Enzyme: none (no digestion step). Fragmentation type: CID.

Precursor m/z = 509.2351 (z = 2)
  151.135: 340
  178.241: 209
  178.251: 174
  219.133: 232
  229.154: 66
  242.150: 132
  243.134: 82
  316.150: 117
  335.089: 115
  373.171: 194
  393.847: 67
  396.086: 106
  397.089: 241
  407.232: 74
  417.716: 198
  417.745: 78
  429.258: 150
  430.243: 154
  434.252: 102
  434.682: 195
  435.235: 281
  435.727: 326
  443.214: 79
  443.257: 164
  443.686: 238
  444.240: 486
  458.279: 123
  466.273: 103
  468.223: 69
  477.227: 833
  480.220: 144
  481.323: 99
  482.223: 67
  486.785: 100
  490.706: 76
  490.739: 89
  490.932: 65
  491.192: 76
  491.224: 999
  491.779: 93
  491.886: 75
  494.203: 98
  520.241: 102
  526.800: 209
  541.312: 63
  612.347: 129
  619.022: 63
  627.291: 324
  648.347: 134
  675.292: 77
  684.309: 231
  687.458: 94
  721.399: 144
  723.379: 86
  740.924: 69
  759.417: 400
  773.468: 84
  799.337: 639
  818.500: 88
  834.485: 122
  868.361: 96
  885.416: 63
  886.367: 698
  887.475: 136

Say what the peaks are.
219.133 = y2 | 480.220 = b4 | 627.291 = b5 | 684.309 = b6 | 799.337 = b7 | 886.367 = b8 | 443.686 = b8^2 | 316.150 = y3-H2O | 373.171 = y4-H2O | 520.241 = y5-H2O | 868.361 = b8-H2O | 434.682 = b8-H2O^2

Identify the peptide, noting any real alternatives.
[Gln->pyro-Glu]-QPRDFGDSL, 98%
Likely interfering peptide: SPLSRAFQL (2+), giving 407.232 = y3 | 541.312 = b5 | 612.347 = b6 | 721.399 = y6 | 759.417 = b7 | 834.485 = y7 | 887.475 = b8